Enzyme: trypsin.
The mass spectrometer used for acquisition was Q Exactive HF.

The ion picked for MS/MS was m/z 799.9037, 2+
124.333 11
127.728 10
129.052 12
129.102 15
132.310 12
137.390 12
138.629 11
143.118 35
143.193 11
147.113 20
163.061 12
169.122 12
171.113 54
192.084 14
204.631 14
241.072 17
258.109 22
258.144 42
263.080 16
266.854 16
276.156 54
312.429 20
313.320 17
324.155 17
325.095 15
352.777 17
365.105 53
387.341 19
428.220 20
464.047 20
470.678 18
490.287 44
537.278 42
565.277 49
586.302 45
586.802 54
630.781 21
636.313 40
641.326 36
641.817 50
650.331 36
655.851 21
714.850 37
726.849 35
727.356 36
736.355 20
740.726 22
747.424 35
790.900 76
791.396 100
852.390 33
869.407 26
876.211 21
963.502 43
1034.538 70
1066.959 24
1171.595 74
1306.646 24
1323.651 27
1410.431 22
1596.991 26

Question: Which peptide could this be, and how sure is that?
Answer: AVEQHATDKETIEK
Match confidence: 99%

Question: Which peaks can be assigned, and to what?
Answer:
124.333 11 unknown
127.728 10 unknown
129.052 12 unknown
129.102 15 y1-18
132.310 12 unknown
137.390 12 unknown
138.629 11 unknown
143.118 35 a2
143.193 11 unknown
147.113 20 y1
163.061 12 unknown
169.122 12 unknown
171.113 54 b2
192.084 14 unknown
204.631 14 unknown
241.072 17 unknown
258.109 22 internal EQ
258.144 42 y2-18
263.080 16 unknown
266.854 16 unknown
276.156 54 y2
312.429 20 unknown
313.320 17 unknown
324.155 17 unknown
325.095 15 unknown
352.777 17 unknown
365.105 53 unknown
387.341 19 unknown
428.220 20 b4
464.047 20 unknown
470.678 18 unknown
490.287 44 y4
537.278 42 a5
565.277 49 b5
586.302 45 y10^2
586.802 54 y10^2 iso1
630.781 21 unknown
636.313 40 b6
641.326 36 y11-18^2
641.817 50 y11-17^2
650.331 36 y11^2
655.851 21 unknown
714.850 37 y12^2
726.849 35 b13^2
727.356 36 b13^2 iso1
736.355 20 unknown
740.726 22 unknown
747.424 35 y6
790.900 76 precursor-18^2
791.396 100 precursor-17^2
852.390 33 b8
869.407 26 unknown
876.211 21 unknown
963.502 43 y8
1034.538 70 y9
1066.959 24 unknown
1171.595 74 y10
1306.646 24 b12-17
1323.651 27 b12
1410.431 22 unknown
1596.991 26 unknown

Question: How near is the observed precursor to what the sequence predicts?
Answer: Theoretical m/z 799.9047; mass error -1.2 ppm.

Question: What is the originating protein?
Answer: Slk19p (KER1, Q5ADT0), residues 413 to 426.